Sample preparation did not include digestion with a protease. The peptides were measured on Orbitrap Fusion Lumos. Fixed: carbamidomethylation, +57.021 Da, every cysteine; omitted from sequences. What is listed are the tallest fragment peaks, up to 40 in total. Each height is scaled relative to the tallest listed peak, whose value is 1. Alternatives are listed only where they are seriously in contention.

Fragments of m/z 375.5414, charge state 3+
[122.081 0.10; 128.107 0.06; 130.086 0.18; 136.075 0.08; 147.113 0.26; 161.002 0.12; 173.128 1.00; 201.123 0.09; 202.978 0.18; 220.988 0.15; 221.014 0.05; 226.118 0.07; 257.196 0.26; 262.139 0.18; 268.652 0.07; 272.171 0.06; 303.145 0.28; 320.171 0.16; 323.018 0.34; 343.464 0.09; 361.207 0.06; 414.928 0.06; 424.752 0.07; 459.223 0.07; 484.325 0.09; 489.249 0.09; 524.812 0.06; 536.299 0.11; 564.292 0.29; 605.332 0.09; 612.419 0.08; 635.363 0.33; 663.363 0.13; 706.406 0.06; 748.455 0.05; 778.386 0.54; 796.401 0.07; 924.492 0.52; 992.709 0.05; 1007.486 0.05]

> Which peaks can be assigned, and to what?
y1 147.113, y2 262.139, y3 361.207, y5 605.332, y7 924.492, b2 201.123, y1-NH3 130.086, a2 173.128, int. PFVD 459.223, int. YRPF 564.292, imm. Y 136.075

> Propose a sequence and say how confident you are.
  SIYRPFVDK	99%